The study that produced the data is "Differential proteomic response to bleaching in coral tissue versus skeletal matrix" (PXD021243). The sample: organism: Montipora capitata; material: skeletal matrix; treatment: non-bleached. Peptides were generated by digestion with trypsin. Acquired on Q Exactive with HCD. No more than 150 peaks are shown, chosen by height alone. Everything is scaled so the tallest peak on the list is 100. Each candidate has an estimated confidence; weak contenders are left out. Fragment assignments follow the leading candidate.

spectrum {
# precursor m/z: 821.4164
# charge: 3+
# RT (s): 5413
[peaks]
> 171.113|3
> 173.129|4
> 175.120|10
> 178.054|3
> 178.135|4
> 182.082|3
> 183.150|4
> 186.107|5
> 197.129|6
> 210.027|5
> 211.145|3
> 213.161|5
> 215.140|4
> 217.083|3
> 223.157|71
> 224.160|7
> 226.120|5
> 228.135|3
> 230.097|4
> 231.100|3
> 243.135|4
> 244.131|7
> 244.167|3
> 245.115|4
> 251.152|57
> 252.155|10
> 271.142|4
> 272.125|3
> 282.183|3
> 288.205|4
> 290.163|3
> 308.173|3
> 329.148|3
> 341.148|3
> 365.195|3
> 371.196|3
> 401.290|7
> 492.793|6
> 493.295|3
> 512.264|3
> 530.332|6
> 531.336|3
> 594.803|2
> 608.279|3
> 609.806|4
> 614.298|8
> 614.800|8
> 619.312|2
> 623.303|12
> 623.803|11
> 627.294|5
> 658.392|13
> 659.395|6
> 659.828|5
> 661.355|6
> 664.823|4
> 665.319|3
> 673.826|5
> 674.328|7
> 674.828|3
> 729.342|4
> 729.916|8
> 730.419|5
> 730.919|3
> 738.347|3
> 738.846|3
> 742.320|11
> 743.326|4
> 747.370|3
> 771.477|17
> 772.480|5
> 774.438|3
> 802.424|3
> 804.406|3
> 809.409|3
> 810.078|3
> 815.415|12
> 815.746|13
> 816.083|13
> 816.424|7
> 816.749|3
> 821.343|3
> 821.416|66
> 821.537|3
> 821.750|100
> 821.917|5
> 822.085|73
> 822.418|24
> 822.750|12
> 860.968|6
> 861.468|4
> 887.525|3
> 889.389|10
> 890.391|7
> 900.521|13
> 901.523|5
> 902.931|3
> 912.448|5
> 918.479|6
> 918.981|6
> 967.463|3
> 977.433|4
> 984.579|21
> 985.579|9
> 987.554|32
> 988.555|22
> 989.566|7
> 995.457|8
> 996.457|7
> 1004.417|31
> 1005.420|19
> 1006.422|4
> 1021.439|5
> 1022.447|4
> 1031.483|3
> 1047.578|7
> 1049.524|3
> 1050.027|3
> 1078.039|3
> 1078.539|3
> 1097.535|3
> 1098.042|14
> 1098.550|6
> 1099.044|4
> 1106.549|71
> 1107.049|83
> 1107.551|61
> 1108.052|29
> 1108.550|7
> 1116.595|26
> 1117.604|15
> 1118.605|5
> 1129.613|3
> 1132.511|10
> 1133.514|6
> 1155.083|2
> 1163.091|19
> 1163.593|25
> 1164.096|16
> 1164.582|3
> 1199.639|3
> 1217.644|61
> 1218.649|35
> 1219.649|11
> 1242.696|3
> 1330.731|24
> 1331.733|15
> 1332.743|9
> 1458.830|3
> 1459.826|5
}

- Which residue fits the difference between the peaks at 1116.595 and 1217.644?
  The distance between the peaks is 101.049, which fits the residue mass of threonine (T), 101.048.

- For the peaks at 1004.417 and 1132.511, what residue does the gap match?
  The residue matching the gap of 128.094 is lysine (K), residue mass 128.095.

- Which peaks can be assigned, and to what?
  175.12 = y1 +R; 288.21 = y2 +I; 401.29 = y3 +L; 530.33 = y4 +E; 658.39 = y5 +Q; 771.48 = y6 +L; 900.52 = y7 +E; 987.55 = y8 +S; 1116.60 = y9 +E; 1217.64 = y10 +T; 1330.73 = y11 +L; 1458.83 = y12 +K; 729.92 = y12(2+); 860.97 = y14(2+) +FD; 918.48 = y15(2+) +D; 1049.52 = y17(2+) +FD; 1078.04 = y18(2+) +G; 1106.55 = y19(2+) +G; 1163.09 = y20(2+) +I; 251.15 = b2 +HI; 308.17 = b3 +G; 365.20 = b4 +G; 512.26 = b5 +F; 627.29 = b6 +D; 742.32 = b7 +D; 889.39 = b8 +F; 1004.42 = b9 +D; 1132.51 = b10 +K; 623.30 = b11(2+) +L; 673.83 = b12(2+) +T; 738.35 = b13(2+) +E; 902.93 = b16(2+) +SEL; 1031.48 = b18(2+) +QE; 1199.64 = y10-H2O; 1097.54 = y19-H2O(2+); 1098.04 = y19-NH3(2+); 290.16 = b3-H2O; 614.30 = b11-H2O(2+); 664.82 = b12-H2O(2+); 729.34 = b13-H2O(2+); 223.16 = a2; 815.42 = precursor-H2O(3+); 821.42 = precursor(3+); 171.11 = IG internal; 197.13 = LT-H2O internal; 215.14 = LT internal; 217.08 = ES internal; 228.14 = IGG internal; 231.10 = TE internal; 243.14 = EL internal; 244.13 = DK internal; 371.20 = ELQ internal; 224.16 = a2 13C; 252.16 = b2 13C; 531.34 = y4 13C; 614.80 = b11-H2O(2+) 13C; 623.80 = b11(2+) 13C; 659.40 = y5 13C; 665.32 = b12-H2O(2+) 13C; 674.33 = b12(2+) 13C; 674.83 = b12(2+) 13C2; 730.42 = y12(2+) 13C; 730.92 = y12(2+) 13C2; 738.85 = b13(2+) 13C; 743.33 = b7 13C; 772.48 = y6 13C; 815.75 = precursor-H2O(3+) 13C; 816.08 = precursor-H2O(3+) 13C2; 816.42 = precursor-H2O(3+) 13C3; 821.75 = precursor(3+) 13C; 822.09 = precursor(3+) 13C2; 822.42 = precursor(3+) 13C3; 861.47 = y14(2+) 13C; 890.39 = b8 13C; 901.52 = y7 13C; 918.98 = y15(2+) 13C; 988.56 = y8 13C; 989.57 = y8 13C2; 1005.42 = b9 13C; 1006.42 = b9 13C2; 1050.03 = y17(2+) 13C; 1078.54 = y18(2+) 13C; 1098.55 = y19-NH3(2+) 13C; 1099.04 = y19-NH3(2+) 13C2; 1107.05 = y19(2+) 13C; 1107.55 = y19(2+) 13C2; 1108.05 = y19(2+) 13C3; 1117.60 = y9 13C; 1118.61 = y9 13C2; 1133.51 = b10 13C; 1163.59 = y20(2+) 13C; 1164.10 = y20(2+) 13C2; 1218.65 = y10 13C; 1219.65 = y10 13C2; 1331.73 = y11 13C; 1332.74 = y11 13C2; 1459.83 = y12 13C

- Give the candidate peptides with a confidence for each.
  HIGGFDDFDKLTESELQELIR
Probability: 99%

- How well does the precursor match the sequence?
  The calculated m/z equals 821.4114; accordingly, the error equals +6.0 ppm.